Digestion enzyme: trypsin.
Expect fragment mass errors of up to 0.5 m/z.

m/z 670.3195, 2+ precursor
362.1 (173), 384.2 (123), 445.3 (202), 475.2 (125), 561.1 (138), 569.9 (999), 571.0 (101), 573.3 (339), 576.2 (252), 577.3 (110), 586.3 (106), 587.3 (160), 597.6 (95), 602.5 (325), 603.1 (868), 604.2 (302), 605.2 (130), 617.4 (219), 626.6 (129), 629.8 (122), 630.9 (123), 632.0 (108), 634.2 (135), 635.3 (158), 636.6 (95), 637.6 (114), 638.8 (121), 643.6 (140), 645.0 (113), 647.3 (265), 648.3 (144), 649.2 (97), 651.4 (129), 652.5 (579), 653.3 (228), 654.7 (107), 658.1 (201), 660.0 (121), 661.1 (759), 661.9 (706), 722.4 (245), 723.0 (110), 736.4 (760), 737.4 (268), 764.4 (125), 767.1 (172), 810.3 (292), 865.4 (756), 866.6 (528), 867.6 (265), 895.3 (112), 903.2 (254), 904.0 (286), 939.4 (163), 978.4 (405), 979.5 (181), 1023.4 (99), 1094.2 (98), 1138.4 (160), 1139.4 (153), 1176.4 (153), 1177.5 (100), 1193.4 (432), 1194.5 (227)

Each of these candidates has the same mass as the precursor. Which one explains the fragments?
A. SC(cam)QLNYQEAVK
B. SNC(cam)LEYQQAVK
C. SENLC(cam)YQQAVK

Best fit: B

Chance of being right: 99%
Interpreted peaks: 362.1 (b3+); 445.3 (y4+); 475.2 (b4+); 569.9 (y9++); 573.3 (y5+); 586.3 (b5-H2O+); 587.3 (b5-NH3+); 661.1 (parent-H2O++); 736.4 (y6+); 737.4 (y6+ isotope); 865.4 (y7+); 866.6 (y7+ isotope); 895.3 (b7+); 978.4 (y8+); 979.5 (y8+ isotope); 1023.4 (b8+); 1138.4 (y9+); 1193.4 (b10+); 1194.5 (b10+ isotope)